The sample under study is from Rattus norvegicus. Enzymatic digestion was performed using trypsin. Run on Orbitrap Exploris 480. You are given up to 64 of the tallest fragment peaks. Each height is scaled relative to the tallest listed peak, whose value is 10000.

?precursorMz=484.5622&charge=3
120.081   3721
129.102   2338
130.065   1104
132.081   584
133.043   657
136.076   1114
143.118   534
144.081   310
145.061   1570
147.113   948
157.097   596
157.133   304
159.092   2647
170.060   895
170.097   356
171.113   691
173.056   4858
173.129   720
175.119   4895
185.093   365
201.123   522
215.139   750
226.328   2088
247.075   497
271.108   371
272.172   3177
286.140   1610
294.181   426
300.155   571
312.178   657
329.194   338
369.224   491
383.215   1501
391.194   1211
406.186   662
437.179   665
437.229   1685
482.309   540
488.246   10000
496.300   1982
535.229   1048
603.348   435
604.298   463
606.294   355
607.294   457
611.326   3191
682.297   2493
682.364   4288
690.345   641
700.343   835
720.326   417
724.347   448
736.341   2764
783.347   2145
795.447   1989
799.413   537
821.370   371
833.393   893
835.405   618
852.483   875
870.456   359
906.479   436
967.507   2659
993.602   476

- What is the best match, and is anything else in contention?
  WLHPSDPMPTDR
P(correct): 99%

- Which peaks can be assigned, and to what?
  y4 at 488.246 | y1 at 175.119 | b6 at 736.341 | W immonium at 159.092 | b3 at 437.229 | y3 at 391.194 | b7 at 833.393 | internal HPSD at 437.179
Likely co-fragmented peptide: WTFEAC(cam)R, charge 2, m/z 485.22; its peaks: y3 at 406.186 | y4 at 535.229 | y5 at 682.297 | y6 at 783.347